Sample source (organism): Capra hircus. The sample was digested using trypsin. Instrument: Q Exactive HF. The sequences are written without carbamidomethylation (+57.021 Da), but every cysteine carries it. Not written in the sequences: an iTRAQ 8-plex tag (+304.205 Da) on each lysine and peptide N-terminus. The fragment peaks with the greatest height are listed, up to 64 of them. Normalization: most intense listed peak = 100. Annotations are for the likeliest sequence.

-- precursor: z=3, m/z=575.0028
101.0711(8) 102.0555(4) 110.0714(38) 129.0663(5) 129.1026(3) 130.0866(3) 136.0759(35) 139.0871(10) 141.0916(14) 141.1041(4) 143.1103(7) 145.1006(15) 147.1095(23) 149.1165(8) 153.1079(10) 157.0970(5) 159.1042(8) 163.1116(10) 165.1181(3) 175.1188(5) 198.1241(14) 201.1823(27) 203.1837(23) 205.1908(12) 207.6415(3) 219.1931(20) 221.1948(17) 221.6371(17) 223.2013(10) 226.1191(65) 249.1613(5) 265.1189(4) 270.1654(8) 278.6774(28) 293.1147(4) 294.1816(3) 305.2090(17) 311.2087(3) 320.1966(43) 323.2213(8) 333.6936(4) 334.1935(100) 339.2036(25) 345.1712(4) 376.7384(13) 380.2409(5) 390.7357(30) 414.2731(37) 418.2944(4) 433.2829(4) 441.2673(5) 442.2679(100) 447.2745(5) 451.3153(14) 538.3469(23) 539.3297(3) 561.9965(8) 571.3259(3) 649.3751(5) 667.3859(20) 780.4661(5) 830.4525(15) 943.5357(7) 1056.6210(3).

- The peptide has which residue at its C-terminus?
  Lysine, written K.

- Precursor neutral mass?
  Taking the proton mass 1.00728 off the m/z and then multiplying by 3 gives 1721.987 Da.

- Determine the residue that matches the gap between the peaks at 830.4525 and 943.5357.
  Measured gap 113.0832 versus residue mass 113.0841: a match to leucine or isoleucine (L/I).

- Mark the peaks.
  451.3153 y1 +K; 538.3469 y2 +S; 830.4525 y4 +YE; 943.5357 y5 +L; 442.2679 b1 +H; 221.6371 b1 2+; 539.3297 b2 +P; 270.1654 b2 2+; 667.3859 b3 +Q; 334.1935 b3 2+; 780.4661 b4 +L; 390.7357 b4 2+; 447.2745 b5 2+ +L; 1056.6210 b6 +Y; 649.3751 b3-H2O; 414.2731 a1; 198.1241 int. PQ-CO; 226.1191 int. PQ; 339.2036 int. PQL; 101.0711 imm Q; 102.0555 imm E; 110.0714 imm H; 136.0759 imm Y; 305.2090 cleaved tag

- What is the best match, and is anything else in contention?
  * HPQLLYESK: 0.99

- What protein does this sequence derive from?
  Casein kinase I isoform alpha (CSNK1A1, A0A452EEA1), residues 54 to 62 (other genes whose proteins hold it: 2).

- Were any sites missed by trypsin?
  No.

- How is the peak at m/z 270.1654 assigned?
  m/z 270.1654 is labelled b2 2+, which refers to the first 2 residues (HP), charge 2+.